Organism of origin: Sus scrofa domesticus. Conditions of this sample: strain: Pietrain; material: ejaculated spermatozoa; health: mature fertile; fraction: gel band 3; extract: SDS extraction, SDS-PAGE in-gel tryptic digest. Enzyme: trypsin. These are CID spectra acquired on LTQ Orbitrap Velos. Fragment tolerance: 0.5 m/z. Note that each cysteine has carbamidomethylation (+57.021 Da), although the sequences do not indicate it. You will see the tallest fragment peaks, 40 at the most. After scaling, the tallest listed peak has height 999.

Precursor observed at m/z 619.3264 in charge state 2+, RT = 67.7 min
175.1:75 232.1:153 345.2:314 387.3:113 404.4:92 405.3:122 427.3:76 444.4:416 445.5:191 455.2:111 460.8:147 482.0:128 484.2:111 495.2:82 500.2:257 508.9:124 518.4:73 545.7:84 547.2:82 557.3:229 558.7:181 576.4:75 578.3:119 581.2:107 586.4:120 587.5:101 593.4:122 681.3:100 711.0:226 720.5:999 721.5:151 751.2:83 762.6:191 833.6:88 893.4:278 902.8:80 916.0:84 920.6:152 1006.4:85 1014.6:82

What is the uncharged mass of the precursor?
Neutral mass: 1236.638 Da; formula: (m/z − 1.00728) × 2.

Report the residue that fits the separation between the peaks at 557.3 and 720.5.
The peaks are 163.2 apart, matching tyrosine (Y) with residue mass 163.1.

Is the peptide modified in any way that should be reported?
No, nothing to report.

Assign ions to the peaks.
{"232.1": "y2 +GR", "345.2": "y3 +I", "444.4": "y4 +V", "557.3": "y5 +L", "720.5": "y6 +Y", "833.6": "y7 +I", "920.6": "y8 +S", "460.8": "y8++", "405.3": "b4", "681.3": "b6 +IY", "893.4": "b8 +LV", "1006.4": "b9 +I", "427.3": "y4-NH3", "387.3": "b4-H2O", "500.2": "b5-H2O", "721.5": "y6 iso1"}

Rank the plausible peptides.
DSDSIYLVIGR 0.99

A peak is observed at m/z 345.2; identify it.
Peak m/z 345.2 -> y3: the last 3 residues (IGR), charge 1+.